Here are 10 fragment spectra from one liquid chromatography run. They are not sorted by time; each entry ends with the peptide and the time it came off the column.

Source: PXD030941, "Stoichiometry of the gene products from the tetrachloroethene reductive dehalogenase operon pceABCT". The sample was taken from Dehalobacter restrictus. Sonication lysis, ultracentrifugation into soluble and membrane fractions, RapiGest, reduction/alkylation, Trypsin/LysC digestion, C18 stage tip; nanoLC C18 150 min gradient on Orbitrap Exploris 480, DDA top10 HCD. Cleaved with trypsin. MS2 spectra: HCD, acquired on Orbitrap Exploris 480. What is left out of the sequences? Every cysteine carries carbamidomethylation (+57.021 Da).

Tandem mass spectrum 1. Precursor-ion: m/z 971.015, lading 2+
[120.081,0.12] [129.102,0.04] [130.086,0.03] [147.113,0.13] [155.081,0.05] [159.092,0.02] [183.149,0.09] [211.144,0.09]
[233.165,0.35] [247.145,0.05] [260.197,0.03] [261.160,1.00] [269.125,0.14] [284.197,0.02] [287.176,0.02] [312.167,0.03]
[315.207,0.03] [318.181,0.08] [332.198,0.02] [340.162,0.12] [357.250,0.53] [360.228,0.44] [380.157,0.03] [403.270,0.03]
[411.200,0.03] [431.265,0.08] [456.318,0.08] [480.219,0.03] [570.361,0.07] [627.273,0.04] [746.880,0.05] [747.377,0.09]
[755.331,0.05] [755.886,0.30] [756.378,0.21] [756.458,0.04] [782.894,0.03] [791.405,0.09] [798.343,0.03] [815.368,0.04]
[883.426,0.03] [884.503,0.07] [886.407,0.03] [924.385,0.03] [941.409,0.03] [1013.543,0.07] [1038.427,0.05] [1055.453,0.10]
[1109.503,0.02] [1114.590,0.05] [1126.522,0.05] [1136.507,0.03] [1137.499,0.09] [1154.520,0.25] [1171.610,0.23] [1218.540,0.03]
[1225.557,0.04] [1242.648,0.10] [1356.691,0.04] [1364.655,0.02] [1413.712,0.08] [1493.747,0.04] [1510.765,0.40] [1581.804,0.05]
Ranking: {"LFVAPGNAGTEQWNVPIK": "confident, 99%"}
Assignments:
  120.081 immonium F
  129.102 y1-H2O
  130.086 y1-NH3
  147.113 y1
  155.081 internal PG
  159.092 immonium W
  183.149 internal PI-CO
  211.144 internal PI
  233.165 a2
  247.145 internal FV
  260.197 y2
  261.160 b2
  269.125 internal PGN
  318.181 internal FVA
  340.162 internal APGN
  357.250 y3
  360.228 b3
  403.270 a4
  431.265 b4
  456.318 y4
  570.361 y5
  746.880 y14-H2O++
  747.377 y14-NH3++
  755.886 y14++
  782.894 y15-NH3++
  791.405 y15++
  884.503 y7
  1013.543 y8
  1114.590 y9
  1171.610 y10
  1242.648 y11
  1356.691 y12
  1413.712 y13
  1493.747 y14-NH3
  1510.765 y14
  1581.804 y15
Recorded at 65.6 min

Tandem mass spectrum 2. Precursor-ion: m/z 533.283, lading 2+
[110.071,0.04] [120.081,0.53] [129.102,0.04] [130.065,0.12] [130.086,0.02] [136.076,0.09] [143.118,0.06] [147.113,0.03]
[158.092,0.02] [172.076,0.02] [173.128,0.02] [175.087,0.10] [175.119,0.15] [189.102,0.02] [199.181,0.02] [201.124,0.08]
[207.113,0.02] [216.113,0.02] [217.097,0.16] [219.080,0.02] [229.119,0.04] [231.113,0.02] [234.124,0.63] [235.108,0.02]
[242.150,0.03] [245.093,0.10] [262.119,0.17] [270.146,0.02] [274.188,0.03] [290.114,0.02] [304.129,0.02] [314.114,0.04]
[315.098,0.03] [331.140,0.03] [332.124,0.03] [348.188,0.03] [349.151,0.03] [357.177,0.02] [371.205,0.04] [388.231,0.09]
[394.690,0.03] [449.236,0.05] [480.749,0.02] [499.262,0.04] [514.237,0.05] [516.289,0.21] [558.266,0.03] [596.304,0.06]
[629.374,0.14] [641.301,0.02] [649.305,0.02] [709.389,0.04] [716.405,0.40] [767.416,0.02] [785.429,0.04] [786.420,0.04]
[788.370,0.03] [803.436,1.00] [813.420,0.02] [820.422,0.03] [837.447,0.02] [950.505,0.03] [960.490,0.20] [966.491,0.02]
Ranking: {"VEQLFTGSGK": "confident, 98%"}
Assignments:
  120.081 immonium F
  129.102 y1-H2O
  130.086 y1-NH3
  147.113 y1
  201.124 a2
  216.113 y5-H2O++
  229.119 b2
  348.188 y4
  357.177 b3
  449.236 y5
  596.304 y6
  709.389 y7
  820.422 y8-NH3
  837.447 y8
  966.491 y9
Looks chimeric with: NFSSLQNVR [z=2] - y1 175.119, b2 262.119, y2 274.188, b3 349.151, y3 388.231, y4 516.289, y5 629.374, y6 716.405, y7 803.436, y8 950.505
Recorded at 48.4 min

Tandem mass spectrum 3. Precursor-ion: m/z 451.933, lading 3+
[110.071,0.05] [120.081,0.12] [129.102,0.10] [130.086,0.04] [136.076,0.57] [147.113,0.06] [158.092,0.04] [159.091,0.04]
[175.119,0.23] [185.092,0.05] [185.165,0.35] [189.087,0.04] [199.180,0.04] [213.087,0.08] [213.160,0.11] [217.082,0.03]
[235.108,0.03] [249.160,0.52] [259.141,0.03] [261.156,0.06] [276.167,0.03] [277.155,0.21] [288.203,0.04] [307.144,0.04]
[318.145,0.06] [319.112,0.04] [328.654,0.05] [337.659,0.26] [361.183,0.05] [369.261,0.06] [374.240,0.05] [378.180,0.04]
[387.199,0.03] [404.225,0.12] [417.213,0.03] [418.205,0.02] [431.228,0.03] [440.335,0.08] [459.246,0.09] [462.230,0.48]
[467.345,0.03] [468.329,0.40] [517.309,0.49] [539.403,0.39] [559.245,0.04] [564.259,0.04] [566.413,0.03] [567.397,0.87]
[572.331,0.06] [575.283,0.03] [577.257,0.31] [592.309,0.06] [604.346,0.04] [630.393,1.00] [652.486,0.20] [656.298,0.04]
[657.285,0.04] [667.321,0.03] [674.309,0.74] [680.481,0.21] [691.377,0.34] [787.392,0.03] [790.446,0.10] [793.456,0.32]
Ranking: {"RIVVVLPDTGER": "confident, 99%"}
Assignments:
  158.092 y1-NH3
  175.119 y1
  185.092 internal PD-CO
  185.165 internal IV-CO
  189.087 internal DT-CO
  213.087 internal PD
  213.160 internal IV
  217.082 internal DT
  328.654 y6-H2O++
  337.659 y6++
  361.183 y3
  369.261 b3
  440.335 a4
  462.230 y4
  468.329 b4
  517.309 b10-NH3++
  539.403 a5
  559.245 y5-H2O
  567.397 b5
  577.257 y5
  652.486 a6
  656.298 y6-H2O
  657.285 y6-NH3
  674.309 y6
  680.481 b6
  787.392 y7
Recorded at 55.0 min

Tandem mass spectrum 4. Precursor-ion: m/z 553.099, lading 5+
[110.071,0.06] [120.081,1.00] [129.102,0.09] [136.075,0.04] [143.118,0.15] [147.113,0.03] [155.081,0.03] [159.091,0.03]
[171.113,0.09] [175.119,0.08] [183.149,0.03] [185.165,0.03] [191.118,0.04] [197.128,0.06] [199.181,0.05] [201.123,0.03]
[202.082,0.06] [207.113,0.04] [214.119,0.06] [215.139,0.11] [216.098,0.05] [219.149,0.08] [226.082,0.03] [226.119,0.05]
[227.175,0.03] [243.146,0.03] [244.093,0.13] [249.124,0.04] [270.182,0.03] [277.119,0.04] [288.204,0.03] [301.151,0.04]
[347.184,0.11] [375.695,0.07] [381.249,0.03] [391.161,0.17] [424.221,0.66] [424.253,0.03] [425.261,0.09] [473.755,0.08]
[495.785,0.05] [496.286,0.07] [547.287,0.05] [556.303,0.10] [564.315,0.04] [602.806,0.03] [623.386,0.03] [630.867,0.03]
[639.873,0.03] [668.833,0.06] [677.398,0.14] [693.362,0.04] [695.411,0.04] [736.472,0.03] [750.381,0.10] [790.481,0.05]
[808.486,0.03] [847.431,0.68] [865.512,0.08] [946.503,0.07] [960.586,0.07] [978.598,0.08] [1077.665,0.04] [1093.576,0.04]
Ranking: {"EINKPLIGIVNSFNEFVPGHMHLR": "probable, 95%"}
Assignments:
  110.071 immonium H
  120.081 immonium F
  143.118 internal IG-CO
  155.081 internal PG
  171.113 internal IG
  175.119 y1
  197.128 internal VP
  199.181 internal LI-CO
  202.082 internal NS
  214.119 internal VN
  215.139 a2
  216.098 internal NE-CO
  226.082 internal NE-H2O
  227.175 internal LI
  243.146 internal NK
  244.093 internal NE
  249.124 internal EF-CO
  270.182 internal GIV
  277.119 internal EF
  288.204 y2
  301.151 internal VNS
  347.184 y5++
  375.695 y6++
  381.249 internal PLIG
  391.161 internal FNE
  424.221 y7++
  424.253 b8-H2O++
  425.261 y3
  473.755 y8++
  547.287 y9++
  556.303 y4
  564.315 b5-H2O
  602.806 y10-H2O++
  630.867 b12-H2O++
  639.873 b12++
  668.833 y11++
  677.398 b6-H2O
  693.362 y5
  695.411 b6
  750.381 y6
  790.481 b7-H2O
  808.486 b7
  847.431 y7
  865.512 b8
  946.503 y8
  960.586 b9-H2O
  978.598 b9
  1077.665 b10
  1093.576 y9
Recorded at 70.8 min

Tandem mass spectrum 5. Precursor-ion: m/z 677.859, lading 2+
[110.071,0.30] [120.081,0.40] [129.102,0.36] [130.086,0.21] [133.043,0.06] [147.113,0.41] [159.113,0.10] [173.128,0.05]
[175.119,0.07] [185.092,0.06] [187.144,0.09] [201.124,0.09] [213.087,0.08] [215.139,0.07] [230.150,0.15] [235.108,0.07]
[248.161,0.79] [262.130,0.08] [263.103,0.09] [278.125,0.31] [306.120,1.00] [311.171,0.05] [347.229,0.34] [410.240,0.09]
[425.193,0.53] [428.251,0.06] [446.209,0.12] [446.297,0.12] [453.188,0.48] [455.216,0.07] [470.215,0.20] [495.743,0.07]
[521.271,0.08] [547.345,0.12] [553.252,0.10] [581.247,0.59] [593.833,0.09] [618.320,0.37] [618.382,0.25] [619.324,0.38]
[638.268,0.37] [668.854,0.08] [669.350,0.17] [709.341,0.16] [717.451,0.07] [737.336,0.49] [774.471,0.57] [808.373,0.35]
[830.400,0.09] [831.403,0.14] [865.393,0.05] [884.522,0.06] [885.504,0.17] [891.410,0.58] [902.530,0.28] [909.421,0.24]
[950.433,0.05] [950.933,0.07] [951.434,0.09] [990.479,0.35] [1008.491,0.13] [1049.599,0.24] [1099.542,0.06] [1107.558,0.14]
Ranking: {"[Gln->pyro-Glu]-QGHFQGVATVVTK": "confident, 99%"}
Assignments:
  110.071 immonium H
  120.081 immonium F
  129.102 y1-H2O
  130.086 y1-NH3
  147.113 y1
  173.128 internal TV-CO
  201.124 internal TV
  230.150 y2-H2O
  248.161 y2
  278.125 a3
  306.120 b3
  347.229 y3
  425.193 a4
  446.209 b9-H2O++
  446.297 y4
  453.188 b4
  455.216 b9++
  470.215 internal GHFQ
  495.743 b10-H2O++
  547.345 y5
  553.252 a5
  581.247 b5
  593.833 y11++
  618.382 y6
  638.268 b6
  668.854 precursor-H2O++
  669.350 precursor-NH3++
  709.341 a7
  717.451 y7
  737.336 b7
  774.471 y8
  808.373 b8
  884.522 y9-H2O
  885.504 y9-NH3
  891.410 b9-H2O
  902.530 y9
  909.421 b9
  990.479 b10-H2O
  1008.491 b10
  1049.599 y10
  1107.558 b11
Recorded at 53.9 min

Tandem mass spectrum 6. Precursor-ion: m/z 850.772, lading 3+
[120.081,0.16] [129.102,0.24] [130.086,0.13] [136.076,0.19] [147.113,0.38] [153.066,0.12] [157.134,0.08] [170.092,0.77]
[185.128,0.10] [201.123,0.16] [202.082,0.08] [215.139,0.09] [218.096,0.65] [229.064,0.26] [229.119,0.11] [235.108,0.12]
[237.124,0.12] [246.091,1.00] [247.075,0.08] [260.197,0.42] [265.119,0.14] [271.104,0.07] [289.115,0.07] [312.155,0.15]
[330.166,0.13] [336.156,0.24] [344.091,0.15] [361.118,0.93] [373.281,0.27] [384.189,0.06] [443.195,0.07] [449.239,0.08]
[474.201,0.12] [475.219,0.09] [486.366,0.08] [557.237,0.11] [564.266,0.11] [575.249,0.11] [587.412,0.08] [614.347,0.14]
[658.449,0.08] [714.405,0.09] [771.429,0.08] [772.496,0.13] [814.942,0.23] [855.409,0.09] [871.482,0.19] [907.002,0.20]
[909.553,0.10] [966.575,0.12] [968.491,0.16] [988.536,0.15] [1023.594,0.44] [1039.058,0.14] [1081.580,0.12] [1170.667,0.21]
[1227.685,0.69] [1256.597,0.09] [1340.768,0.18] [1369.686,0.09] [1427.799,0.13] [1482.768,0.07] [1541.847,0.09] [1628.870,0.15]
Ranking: {"NMDLTYALSNSLGFGGHNATIILK": "confident, 99%"}
Assignments:
  120.081 immonium F
  129.102 y1-H2O
  130.086 y1-NH3
  136.076 immonium Y
  147.113 y1
  157.134 internal AL-CO
  185.128 internal AL
  201.123 internal LS
  202.082 internal SN
  215.139 internal LT
  218.096 a2
  229.064 b2-NH3
  229.119 internal DL
  235.108 internal YA
  237.124 internal TY-CO
  246.091 b2
  247.075 internal MD
  260.197 y2
  265.119 internal TY
  271.104 internal SNS-H2O
  289.115 internal SNS
  312.155 internal DLT-H2O
  330.166 internal DLT
  336.156 internal TYA
  344.091 b3-NH3
  361.118 b3
  373.281 y3
  449.239 internal LTYA
  474.201 b4
  486.366 y4
  557.237 b5-H2O
  575.249 b5
  587.412 y5
  614.347 y12++
  658.449 y6
  714.405 y14++
  771.429 y15++
  772.496 y7
  814.942 y16++
  871.482 y17++
  907.002 y18++
  909.553 y8
  966.575 y9
  988.536 y19++
  1023.594 y10
  1039.058 y20++
  1170.667 y11
  1227.685 y12
  1340.768 y13
  1427.799 y14
  1541.847 y15
  1628.870 y16
Recorded at 72.2 min

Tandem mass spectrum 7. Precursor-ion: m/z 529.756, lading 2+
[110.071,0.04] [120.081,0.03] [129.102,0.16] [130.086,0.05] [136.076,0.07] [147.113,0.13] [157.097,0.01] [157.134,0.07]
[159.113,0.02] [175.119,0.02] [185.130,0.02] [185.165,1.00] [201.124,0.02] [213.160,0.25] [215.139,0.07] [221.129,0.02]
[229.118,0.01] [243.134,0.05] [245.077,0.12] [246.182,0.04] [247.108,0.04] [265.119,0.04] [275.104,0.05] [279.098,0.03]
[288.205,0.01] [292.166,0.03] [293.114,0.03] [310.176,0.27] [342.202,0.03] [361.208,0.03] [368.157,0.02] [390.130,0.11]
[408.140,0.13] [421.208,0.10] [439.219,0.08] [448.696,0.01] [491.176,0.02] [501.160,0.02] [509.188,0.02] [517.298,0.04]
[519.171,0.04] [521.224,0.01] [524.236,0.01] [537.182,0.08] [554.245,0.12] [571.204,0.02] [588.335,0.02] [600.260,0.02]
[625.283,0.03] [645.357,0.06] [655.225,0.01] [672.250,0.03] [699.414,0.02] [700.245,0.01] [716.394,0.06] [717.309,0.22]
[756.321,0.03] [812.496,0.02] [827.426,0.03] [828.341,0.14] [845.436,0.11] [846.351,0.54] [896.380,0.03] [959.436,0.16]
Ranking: {"VIEYDEYK": "confident, 99%"}
Assignments:
  129.102 y1-H2O
  130.086 y1-NH3
  136.076 immonium Y
  147.113 y1
  185.165 a2
  213.160 b2
  215.139 internal IE-CO
  243.134 internal IE
  245.077 internal DE
  265.119 internal EY-CO
  275.104 internal EY-H2O
  279.098 internal YD
  292.166 y2-H2O
  293.114 internal EY
  310.176 y2
  342.202 b3
  390.130 internal EYD-H2O
  408.140 internal EYD
  421.208 y3-H2O
  439.219 y3
  521.224 internal IEYD
  537.182 internal EYDE
  554.245 y4
  571.204 internal YDEY
  717.309 y5
  828.341 y6-H2O
  846.351 y6
  959.436 y7
Looks chimeric with: LVEAGAGVDVK [z=2] - y2 246.182, y3 361.208, y5 517.298, y6 588.335, y7 645.357, y8 716.394, y9 845.436
Recorded at 46.5 min

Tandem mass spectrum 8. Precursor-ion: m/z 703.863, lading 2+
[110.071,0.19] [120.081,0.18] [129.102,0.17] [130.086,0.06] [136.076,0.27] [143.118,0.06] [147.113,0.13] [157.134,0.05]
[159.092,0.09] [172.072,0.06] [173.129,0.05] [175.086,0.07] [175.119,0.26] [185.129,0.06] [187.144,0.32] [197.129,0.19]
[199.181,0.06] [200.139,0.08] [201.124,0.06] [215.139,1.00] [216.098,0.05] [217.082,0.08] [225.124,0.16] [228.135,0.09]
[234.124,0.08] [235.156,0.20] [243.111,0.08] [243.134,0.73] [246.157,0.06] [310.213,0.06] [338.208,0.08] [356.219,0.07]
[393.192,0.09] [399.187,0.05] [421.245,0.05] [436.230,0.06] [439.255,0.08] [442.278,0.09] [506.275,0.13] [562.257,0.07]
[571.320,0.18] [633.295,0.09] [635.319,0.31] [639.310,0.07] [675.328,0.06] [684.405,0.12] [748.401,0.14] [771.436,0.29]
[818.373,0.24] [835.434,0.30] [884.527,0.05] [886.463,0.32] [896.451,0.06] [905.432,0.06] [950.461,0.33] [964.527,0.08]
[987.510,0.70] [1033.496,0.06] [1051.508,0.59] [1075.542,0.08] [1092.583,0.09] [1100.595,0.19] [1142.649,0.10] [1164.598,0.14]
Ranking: {"ELITDSIEIM[Oxidation]AR": "confident, 99%"}
Assignments:
  173.129 internal SI-CO
  175.119 y1
  201.124 internal SI
  215.139 a2
  217.082 internal TD
  225.124 b2-H2O
  243.134 b2
  246.157 y2
  338.208 b3-H2O
  356.219 b3
  393.192 y3
  439.255 b4-H2O
  442.278 y4-CH4SO
  506.275 y4
  571.320 y5-CH4SO
  635.319 y5
  684.405 y6-CH4SO
  748.401 y6
  771.436 y7-CH4SO
  835.434 y7
  886.463 y8-CH4SO
  950.461 y8
  987.510 y9-CH4SO
  1033.496 y9-H2O
  1051.508 y9
  1100.595 y10-CH4SO
  1164.598 y10
Recorded at 60.1 min

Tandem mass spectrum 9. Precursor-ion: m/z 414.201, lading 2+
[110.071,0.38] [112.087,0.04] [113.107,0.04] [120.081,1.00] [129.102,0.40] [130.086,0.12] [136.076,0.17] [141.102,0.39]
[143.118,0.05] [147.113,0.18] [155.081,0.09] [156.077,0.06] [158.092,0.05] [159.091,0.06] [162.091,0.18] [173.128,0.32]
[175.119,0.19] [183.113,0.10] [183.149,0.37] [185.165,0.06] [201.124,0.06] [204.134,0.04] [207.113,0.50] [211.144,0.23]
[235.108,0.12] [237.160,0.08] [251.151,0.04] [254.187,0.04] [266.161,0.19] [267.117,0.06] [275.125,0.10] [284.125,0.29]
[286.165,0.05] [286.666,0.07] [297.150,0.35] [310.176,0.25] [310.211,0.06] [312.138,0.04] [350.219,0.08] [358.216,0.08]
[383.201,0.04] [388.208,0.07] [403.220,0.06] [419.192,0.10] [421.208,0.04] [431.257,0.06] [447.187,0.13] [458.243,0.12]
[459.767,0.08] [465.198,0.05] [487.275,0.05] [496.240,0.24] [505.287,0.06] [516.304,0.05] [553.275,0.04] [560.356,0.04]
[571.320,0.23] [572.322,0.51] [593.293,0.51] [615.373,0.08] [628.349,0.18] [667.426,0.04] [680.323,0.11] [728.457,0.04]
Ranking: {"FSPGEYK": "confident, 98%"}
Assignments:
  120.081 immonium F
  129.102 y1-H2O
  130.086 y1-NH3
  136.076 immonium Y
  147.113 y1
  207.113 a2
  235.108 b2
  284.125 internal PGE
  297.150 y5++
  310.176 y2
  421.208 y3-H2O
  447.187 internal PGEY
  496.240 y4
  593.293 y5
  680.323 y6
Recorded at 41.9 min

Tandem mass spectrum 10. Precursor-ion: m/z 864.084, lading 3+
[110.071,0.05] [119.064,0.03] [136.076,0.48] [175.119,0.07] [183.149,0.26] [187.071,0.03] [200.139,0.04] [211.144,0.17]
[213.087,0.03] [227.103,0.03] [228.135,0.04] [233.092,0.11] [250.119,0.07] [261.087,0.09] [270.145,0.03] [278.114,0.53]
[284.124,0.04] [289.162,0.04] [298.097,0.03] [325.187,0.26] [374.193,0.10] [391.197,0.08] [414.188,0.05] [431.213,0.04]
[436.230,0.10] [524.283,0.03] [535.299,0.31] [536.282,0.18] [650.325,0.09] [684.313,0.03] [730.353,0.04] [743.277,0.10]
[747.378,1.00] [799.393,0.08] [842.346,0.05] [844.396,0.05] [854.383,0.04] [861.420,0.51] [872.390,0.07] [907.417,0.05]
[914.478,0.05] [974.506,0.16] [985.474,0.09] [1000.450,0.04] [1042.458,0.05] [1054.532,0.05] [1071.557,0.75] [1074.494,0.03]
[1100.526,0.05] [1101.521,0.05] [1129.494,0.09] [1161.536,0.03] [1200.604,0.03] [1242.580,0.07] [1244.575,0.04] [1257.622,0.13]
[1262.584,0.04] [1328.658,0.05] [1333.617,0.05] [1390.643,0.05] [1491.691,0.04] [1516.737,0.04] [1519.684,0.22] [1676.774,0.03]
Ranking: {"YNLSSIVHCSTAGEPLNPDVFNR": "confident, 99%"}
Assignments:
  110.071 immonium H
  136.076 immonium Y
  175.119 y1
  183.149 internal PL-CO
  187.071 internal GE
  200.139 internal NL-CO
  211.144 internal PL
  213.087 internal PD
  227.103 internal EP
  228.135 internal NL
  250.119 a2
  261.087 b2-NH3
  278.114 b2
  284.124 internal GEP
  289.162 y2
  298.097 internal HC
  325.187 internal PLN
  374.193 y6++
  391.197 b3
  431.213 y7++
  436.230 y3
  535.299 y4
  536.282 y9++
  650.325 y5
  730.353 y6-NH3
  747.378 y6
  844.396 y7-NH3
  861.420 y7
  907.417 y16++
  914.478 b8
  974.506 y8
  1054.532 y9-NH3
  1071.557 y9
  1074.494 b9
  1100.526 y20++
  1161.536 b10
  1200.604 y10
  1244.575 b11-H2O
  1257.622 y11
  1262.584 b11
  1328.658 y12
  1333.617 b12
  1390.643 b13
  1491.691 a14
  1516.737 y14
  1519.684 b14
  1676.774 y15
Recorded at 64.6 min